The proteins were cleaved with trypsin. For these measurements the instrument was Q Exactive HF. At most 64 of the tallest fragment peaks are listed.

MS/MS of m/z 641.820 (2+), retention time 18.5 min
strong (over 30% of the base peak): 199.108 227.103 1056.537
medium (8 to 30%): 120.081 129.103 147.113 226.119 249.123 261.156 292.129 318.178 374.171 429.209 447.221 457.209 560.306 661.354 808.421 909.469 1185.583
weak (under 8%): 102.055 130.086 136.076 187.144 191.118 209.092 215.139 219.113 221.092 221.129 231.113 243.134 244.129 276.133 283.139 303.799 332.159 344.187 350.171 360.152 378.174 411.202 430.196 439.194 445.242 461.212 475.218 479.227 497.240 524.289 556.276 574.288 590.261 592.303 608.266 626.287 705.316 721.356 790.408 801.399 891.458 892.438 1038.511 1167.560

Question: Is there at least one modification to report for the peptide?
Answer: The answer is no.

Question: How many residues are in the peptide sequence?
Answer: 11 amino acid residues.

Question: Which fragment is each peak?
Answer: 147.11: y1 | 261.16: y2 | 318.18: y3 | 447.22: y4 | 560.31: y5 | 661.35: y6 | 808.42: y7 | 909.47: y8 | 1056.54: y9 | 1185.58: y10 | 227.10: b2 | 374.17: b3 | 475.22: b4 | 129.10: y1-H2O | 130.09: y1-NH3 | 244.13: y2-NH3 | 429.21: y4-H2O | 430.20: y4-NH3 | 790.41: y7-H2O | 891.46: y8-H2O | 892.44: y8-NH3 | 1167.56: y10-H2O | 209.09: b2-H2O | 457.21: b4-H2O | 199.11: a2 | 187.14: int TL-CO | 215.14: int TL | 221.13: int FT-CO | 231.11: int FT-H2O | 243.13: int LE | 249.12: int FT | 332.16: int TFT-H2O | 350.17: int TFT | 497.24: int FTFT | 102.06: imm(E) | 120.08: imm(F)

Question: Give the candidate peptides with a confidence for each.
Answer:
  PEFTFTLEGNK [near certain, 99%]

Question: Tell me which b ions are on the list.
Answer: b2, b3 and b4.

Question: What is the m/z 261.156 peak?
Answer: That peak, m/z 261.156, is y2: the last 2 residues (NK), charge 1+.

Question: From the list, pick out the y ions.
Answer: y1, y2, y3, y4, y5, y6, y7, y8, y9 and y10.

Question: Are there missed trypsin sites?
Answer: No.